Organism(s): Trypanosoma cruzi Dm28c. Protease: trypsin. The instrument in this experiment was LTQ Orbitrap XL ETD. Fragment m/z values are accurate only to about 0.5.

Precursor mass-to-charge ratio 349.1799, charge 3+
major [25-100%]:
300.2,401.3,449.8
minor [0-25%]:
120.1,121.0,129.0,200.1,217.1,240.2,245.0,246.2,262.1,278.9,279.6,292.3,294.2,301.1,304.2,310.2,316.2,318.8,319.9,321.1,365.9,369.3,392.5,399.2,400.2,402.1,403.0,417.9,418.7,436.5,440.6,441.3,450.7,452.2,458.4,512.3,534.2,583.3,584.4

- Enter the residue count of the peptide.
  Its length is 9 residues.

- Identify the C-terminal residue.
  Arginine (R).

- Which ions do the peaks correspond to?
  y8²⁺ 449.8, y8³⁺ 300.2, y7²⁺ 401.3, immonium F 120.1, y3 399.2, a2 217.1, y2 262.1, y6²⁺ 365.9, y5 583.3, b5 534.2, y3+i 400.2, y3²⁺ 200.1, y4 512.3, y5+i 584.4

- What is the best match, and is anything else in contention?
  FPAM(+15.99)AIHSR
Estimated confidence: almost certain, 99%

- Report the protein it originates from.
  RNA helicase (TCDM_04204, V5B1V6), residues 308 to 316.

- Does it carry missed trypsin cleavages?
  No, none.